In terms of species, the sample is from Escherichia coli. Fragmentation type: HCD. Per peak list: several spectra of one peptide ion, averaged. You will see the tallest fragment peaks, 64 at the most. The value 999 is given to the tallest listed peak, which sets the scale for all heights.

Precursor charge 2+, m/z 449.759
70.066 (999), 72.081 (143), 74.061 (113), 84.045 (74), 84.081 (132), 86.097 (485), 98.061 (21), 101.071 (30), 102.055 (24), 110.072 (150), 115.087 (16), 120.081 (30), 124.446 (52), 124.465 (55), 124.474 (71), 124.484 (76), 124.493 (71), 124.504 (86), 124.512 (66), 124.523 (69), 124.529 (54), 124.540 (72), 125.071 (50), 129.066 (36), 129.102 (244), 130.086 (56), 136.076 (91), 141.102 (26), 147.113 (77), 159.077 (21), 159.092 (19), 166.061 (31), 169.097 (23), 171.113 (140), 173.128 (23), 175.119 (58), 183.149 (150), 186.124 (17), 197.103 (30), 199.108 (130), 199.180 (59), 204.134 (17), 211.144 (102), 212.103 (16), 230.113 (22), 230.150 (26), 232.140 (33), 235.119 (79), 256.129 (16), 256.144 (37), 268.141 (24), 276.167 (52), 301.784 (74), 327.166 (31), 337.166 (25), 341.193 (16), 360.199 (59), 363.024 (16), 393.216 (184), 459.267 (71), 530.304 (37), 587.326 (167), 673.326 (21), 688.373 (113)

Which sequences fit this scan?
LPTGAVQGR [0.99]

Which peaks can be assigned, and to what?
175.119 = y1 +R, 232.140 = y2 +G, 360.199 = y3 +Q, 459.267 = y4 +V, 530.304 = y5 +A, 587.326 = y6 +G, 688.373 = y7 +T, 393.216 = y8^2+ +P, 211.144 = b2 +LP, 183.149 = a2, 129.066 = internal-GA, 159.077 = internal-TG, 171.113 = internal-AV, 199.108 = internal-PT, 212.103 = internal-TGA-18, 230.113 = internal-TGA, 256.129 = internal-PTG, 327.166 = internal-PTGA, 70.066 = imm. P, 72.081 = imm. V, 74.061 = imm. T, 84.045 = imm. Q-17, 86.097 = imm. L/I, 101.071 = imm. Q

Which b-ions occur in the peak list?
b2.

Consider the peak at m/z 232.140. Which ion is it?
The peak at m/z 232.140 is assigned to y2, which represents the last 2 residues (GR), charge 1+.

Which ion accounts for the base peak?
The ion imm. P accounts for m/z 70.066: the immonium ion of proline.